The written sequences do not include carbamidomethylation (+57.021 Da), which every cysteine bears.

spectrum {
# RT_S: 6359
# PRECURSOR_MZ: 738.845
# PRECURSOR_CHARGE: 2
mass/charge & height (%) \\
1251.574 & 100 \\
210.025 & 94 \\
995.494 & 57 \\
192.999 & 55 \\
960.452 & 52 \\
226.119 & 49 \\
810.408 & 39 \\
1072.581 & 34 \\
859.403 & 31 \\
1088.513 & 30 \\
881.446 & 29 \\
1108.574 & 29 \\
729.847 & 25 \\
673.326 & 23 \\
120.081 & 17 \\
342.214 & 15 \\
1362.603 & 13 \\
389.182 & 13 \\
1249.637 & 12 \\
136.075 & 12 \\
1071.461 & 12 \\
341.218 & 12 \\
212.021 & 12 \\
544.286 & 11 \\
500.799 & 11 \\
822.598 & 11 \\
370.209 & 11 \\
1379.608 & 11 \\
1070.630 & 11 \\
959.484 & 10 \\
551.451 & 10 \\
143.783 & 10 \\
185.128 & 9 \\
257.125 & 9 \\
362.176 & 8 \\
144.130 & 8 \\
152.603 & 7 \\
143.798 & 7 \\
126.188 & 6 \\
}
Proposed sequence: PQYQTWEEFSR[+6.0201]
Estimated confidence: 99%
Next best: none found
Formula: C61[13C]6H91N17O21
Monoisotopic mass: 1475.6777 Da
Share of listed intensity explained: 41%
Cleavages seen: 6 of 10
From protein: Signal recognition particle 9 kDa protein (SRP9, P49458)
Species: Homo sapiens
Order not shown by the fragments: P1-Q2, E8-R11
Assigned peaks: 544.286 -> y4, 673.326 -> y5, 859.403 -> y6, 960.452 -> y7, 1088.513 -> y8, 1251.574 -> y9, 226.119 -> b2, 389.182 -> b3, 1362.603 -> y10-17, 729.847 -> parent-18^2, 120.081 -> imm. F, 136.075 -> imm. Y

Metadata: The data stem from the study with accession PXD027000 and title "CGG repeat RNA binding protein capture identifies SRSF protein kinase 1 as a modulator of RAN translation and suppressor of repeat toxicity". The analysed material came from Homo sapiens. Experimental condition: strain: HEK293T; material: cells; extract: FLAG pull-down of PP7-tagged RNA. The peptides come from proteins digested with trypsin. Instrument: Orbitrap Fusion; fragmentation: HCD.